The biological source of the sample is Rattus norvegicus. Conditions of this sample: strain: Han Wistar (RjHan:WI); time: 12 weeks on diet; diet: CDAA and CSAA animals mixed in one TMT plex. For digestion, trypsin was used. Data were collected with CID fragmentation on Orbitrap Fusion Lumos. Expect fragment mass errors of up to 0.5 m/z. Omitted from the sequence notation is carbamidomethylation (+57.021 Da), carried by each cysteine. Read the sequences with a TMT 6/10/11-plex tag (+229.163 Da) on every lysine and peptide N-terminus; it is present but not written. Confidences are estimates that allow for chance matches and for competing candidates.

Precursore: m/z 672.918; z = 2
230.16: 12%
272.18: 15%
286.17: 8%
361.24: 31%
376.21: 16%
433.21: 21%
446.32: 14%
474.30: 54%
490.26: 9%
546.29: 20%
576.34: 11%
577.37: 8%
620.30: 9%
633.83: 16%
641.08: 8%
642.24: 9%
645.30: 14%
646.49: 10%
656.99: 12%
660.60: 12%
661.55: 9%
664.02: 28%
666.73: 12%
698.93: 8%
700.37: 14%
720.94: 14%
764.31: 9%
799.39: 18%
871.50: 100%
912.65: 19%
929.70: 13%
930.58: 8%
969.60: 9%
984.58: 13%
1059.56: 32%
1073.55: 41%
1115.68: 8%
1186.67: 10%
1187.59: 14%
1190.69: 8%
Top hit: MIPVVAEK (confidence 95%)
Elemental formula: C56[13C]8H111N11[15N]2O15S; Theoretical neutral mass: 1343.8252 Da; Share of listed intensity explained: 40%; Cleavages seen: 4 of 7; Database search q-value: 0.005; Neutral mass: 1343.821 Da; Stretches of unproven order: P3-V5, A6-E7
Peaks accounted for: 361.24 b1; 376.21 y1; 446.32 a2; 474.30 b2; 576.34 y3; 664.02 parent-H2O 2+; 871.50 y6; 969.60 b7; 984.58 y7